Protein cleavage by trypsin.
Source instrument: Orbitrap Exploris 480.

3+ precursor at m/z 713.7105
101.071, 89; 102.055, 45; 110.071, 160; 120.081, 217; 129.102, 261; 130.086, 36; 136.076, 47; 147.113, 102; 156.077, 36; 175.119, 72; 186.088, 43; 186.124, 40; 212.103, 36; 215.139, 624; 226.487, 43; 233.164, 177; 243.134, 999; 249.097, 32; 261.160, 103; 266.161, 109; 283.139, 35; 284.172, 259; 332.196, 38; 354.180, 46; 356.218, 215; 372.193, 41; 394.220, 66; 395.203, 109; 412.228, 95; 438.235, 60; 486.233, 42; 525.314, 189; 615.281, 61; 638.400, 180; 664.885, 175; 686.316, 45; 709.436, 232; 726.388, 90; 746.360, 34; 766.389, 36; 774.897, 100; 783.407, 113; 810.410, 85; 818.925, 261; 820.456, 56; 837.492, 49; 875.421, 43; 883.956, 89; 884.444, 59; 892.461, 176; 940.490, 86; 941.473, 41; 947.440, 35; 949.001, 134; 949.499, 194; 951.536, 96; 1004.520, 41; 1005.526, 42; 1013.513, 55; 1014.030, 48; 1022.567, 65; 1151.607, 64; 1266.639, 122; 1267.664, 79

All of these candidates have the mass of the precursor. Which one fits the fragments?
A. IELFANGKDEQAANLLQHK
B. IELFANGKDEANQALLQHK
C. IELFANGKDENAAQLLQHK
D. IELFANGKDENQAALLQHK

Best fit: B
Matched b and y ions by option: 16 for A, 19 for B, 17 for C and 17 for D.

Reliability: 0.99
Peak assignments:
- y1, 147.113
- y2, 284.172
- y3, 412.228
- y4, 525.314
- y5, 638.400
- y6, 709.436
- y7, 837.492
- y8, 951.536
- y9, 1022.567
- y10, 1151.607
- y11, 1266.639
- y13²⁺, 726.388
- y14²⁺, 783.407
- y15²⁺, 818.925
- y16²⁺, 892.461
- y17²⁺, 949.001
- y18²⁺, 1013.513
- b2, 243.134
- b3, 356.218
- y1-H2O, 129.102
- y1-NH3, 130.086
- y2-H2O, 266.161
- y3-H2O, 394.220
- y3-NH3, 395.203
- y7-NH3, 820.456
- y14-NH3²⁺, 774.897
- y15-NH3²⁺, 810.410
- y16-NH3²⁺, 883.956
- y17-NH3²⁺, 940.490
- y18-H2O²⁺, 1004.520
- a2, 215.139
- internal-AN, 186.088
- internal-GK, 186.124
- internal-LF-CO, 233.164
- internal-LF, 261.160
- internal-LFA, 332.196
- imm Q, 101.071
- imm E, 102.055
- imm H, 110.071
- imm F, 120.081
- y17²⁺ 13C, 949.499